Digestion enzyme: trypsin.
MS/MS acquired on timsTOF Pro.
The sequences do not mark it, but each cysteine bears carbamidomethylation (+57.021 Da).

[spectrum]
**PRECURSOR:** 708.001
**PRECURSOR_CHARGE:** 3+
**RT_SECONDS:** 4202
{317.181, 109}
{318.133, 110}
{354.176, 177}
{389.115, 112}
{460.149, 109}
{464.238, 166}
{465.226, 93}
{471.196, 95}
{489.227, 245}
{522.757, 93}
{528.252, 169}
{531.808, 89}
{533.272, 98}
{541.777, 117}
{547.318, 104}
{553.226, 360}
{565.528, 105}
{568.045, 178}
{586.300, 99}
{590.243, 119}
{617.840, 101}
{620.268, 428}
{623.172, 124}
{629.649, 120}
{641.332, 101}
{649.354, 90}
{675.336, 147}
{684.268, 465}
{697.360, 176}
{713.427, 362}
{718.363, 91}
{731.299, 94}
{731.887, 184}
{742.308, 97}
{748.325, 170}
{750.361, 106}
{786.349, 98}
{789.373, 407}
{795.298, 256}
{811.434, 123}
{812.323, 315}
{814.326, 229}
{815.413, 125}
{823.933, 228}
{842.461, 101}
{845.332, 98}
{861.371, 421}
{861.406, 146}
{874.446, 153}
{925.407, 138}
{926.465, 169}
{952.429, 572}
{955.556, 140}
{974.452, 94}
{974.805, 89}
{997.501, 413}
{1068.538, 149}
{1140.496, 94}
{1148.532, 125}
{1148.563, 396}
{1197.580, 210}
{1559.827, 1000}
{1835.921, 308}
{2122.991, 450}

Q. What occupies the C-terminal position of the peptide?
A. It is lysine (K).

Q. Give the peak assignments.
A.
y5+: 553.23
y6+: 684.27
y7+: 812.32
y8+: 925.41
b4+: 528.25
b5+: 641.33
b7+: 811.43
b8+: 926.47
b9+: 997.50
b10+: 1068.54
b11+: 1197.58
y3-CH4SO+: 317.18
y5-CH4SO+: 489.23
y6-CH4SO+: 620.27
y7-CH4SO+: 748.33
y7-NH3+: 795.30
y8-CH4SO+: 861.41
y11-NH3++: 590.24

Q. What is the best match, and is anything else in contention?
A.
1. NYLHIGIDAAELQMGDSM(ox)K | 98%

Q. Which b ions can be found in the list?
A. b4, b5, b7, b8, b9, b10 and b11.